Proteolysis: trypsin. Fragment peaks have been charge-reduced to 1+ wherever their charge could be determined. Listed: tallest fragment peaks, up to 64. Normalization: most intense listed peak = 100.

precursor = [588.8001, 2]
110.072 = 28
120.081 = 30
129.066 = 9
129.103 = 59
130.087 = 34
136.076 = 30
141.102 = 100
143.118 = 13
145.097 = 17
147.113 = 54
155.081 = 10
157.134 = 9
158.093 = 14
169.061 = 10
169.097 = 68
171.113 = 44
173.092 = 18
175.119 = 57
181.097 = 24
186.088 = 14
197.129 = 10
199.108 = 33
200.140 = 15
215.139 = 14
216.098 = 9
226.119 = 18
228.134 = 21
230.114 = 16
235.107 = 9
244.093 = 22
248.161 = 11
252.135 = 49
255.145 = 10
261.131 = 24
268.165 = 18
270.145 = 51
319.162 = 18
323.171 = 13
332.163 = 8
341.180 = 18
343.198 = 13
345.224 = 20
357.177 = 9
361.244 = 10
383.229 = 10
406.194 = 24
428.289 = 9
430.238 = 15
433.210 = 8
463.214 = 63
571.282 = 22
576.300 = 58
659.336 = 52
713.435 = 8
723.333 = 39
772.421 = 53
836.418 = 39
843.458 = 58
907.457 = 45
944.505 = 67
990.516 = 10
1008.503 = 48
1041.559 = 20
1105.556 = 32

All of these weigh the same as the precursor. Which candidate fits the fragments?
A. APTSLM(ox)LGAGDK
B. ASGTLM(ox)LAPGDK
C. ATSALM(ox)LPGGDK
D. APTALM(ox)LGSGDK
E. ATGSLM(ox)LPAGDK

D.

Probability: 99%
Interpreted peaks: a2 141.102, b2 169.097, y10-CH4SO 944.505, y5 463.214, y1-H2O 129.103, y9-CH4SO 843.458, y6 576.300, y1 147.113, y8-CH4SO 772.421, y7-CH4SO 659.336, b3 270.145, b3-H2O 252.135, y10 1008.503, y9 907.457, internal LG 171.113, y7 723.333, y8 836.418, y1-NH3 130.087, internal PT 199.108, y11 1105.556, internal PT-H2O 181.097, y4 406.194, y11-CH4SO 1041.559, b4 341.180, internal TA 173.092, y3 319.162, internal TA-CO 145.097, internal LG-CO 143.118, b4-H2O 323.171, internal TA-H2O 155.081, internal PTAL 383.229, internal ALM(ox) 332.163, internal TALM(ox) 433.210